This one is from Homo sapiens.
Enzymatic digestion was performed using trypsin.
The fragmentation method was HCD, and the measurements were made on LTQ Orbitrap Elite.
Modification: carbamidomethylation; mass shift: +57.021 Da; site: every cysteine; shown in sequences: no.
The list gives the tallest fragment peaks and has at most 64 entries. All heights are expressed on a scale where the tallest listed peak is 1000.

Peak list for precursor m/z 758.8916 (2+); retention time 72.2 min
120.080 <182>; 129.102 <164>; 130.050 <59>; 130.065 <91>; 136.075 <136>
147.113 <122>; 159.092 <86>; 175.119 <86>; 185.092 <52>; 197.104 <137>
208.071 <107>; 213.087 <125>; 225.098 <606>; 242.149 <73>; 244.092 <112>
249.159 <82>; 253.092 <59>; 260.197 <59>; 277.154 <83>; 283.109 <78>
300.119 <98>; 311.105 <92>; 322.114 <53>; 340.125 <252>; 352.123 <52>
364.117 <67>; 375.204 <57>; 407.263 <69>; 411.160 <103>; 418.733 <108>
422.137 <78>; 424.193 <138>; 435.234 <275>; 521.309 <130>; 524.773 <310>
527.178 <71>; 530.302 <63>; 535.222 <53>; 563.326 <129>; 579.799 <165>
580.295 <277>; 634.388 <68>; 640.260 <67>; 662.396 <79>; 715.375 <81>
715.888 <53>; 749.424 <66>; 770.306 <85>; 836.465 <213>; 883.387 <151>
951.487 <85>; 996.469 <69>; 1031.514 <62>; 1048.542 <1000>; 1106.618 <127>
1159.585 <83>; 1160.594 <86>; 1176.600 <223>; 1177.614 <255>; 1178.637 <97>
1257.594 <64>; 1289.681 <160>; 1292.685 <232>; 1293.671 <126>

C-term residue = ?
That is lysine (K).

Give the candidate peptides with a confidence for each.
SHDASTNGLINFIK
P(correct): 99%

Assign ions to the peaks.
120.080 = F immonium | 129.102 = y1-H2O | 147.113 = y1 | 197.104 = a2 | 225.098 = b2 | 260.197 = y2 | 322.114 = b3-H2O | 340.125 = b3 | 375.204 = int INF | 407.263 = y3 | 411.160 = b4 | 521.309 = y4 | 634.388 = y5 | 715.375 = y13++ | 770.306 = b8 | 883.387 = b9 | 996.469 = b10 | 1106.618 = y10 | 1257.594 = b12 | 1292.685 = y12

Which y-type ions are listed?
y1, y2, y3, y4, y5, y10, y12 and y13.

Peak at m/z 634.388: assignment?
You are looking at y5 at m/z 634.388, which corresponds to the last 5 residues (INFIK), charge 1+.

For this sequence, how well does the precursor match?
Since the calculated m/z is 758.8914, the error works out to +0.3 ppm.

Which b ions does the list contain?
b2, b3, b4, b8, b9, b10 and b12.